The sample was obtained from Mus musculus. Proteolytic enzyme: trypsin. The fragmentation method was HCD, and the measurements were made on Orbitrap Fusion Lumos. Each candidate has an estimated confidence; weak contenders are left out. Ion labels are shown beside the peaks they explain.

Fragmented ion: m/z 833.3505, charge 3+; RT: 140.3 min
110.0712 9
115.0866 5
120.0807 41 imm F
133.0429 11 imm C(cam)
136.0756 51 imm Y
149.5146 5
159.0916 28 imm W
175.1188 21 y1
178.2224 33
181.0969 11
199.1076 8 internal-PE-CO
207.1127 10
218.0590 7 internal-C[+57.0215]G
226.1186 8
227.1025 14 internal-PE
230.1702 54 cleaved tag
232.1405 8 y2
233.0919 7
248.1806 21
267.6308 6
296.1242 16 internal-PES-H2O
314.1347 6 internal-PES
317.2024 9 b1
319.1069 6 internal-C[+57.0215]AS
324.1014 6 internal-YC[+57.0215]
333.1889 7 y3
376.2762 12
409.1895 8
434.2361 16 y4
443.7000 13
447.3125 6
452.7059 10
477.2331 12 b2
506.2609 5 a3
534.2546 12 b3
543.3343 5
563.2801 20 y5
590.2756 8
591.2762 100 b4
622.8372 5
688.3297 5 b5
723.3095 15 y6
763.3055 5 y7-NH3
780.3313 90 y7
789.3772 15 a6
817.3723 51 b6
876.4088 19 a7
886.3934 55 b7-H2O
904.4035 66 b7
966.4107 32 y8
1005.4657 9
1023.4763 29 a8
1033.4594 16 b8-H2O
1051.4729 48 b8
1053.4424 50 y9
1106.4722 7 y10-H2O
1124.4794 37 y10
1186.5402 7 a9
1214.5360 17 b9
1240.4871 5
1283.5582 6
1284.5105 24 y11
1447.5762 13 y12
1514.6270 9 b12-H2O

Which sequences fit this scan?
[+229.1629]-SC[+57.0215]GGPESFYC[+57.0215]ASWGC[+57.0215]ETTGR (99%)